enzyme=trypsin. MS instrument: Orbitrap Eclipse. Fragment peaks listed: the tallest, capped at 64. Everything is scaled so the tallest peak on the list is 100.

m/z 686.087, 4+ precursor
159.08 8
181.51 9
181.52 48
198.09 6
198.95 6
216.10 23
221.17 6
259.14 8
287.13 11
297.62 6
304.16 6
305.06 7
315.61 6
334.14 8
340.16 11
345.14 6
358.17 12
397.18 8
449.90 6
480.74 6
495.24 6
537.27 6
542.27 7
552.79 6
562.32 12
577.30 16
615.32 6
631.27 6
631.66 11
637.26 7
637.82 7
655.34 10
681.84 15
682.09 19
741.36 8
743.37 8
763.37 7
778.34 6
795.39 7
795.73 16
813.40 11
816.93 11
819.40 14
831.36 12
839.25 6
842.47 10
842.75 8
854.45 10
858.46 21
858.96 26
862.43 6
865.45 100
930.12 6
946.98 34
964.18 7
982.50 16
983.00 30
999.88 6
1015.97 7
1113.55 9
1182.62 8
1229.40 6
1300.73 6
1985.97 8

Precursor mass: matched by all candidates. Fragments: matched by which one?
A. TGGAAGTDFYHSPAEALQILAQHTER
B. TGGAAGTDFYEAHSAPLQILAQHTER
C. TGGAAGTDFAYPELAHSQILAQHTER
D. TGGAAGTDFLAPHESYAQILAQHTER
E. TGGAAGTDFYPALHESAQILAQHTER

Option C.

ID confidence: 99%
Ion assignments: 304.16 [y2 +ER]; 542.27 [y4 +HT]; 741.36 [y6 +AQ]; 854.45 [y7 +L]; 1182.62 [y10 +SQI]; 816.93 [y14++]; 865.45 [y15++ +P]; 577.30 [y15+++]; 946.98 [y16++ +Y]; 631.66 [y16+++]; 982.50 [y17++ +A]; 655.34 [y17+++]; 1113.55 [y19++ +DF]; 795.39 [y21+++ +GT]; 842.75 [y23+++ +AA]; 159.08 [b2 +TG]; 216.10 [b3 +G]; 287.13 [b4 +A]; 358.17 [b5 +A]; 631.27 [b8 +GTD]; 778.34 [b9 +F]; 813.40 [b24+++]; 198.09 [b3-H2O]; 340.16 [b5-H2O]; 397.18 [b6-H2O]; 831.36 [b10-H2O]; 259.14 [a4]; 681.84 [parent-NH3++++]; 334.14 [int(DFA)]; 345.14 [int(AGTD)]; 682.09 [parent-NH3++++ M+1]; 795.73 [y21+++ M+1]; 983.00 [y17++ M+1]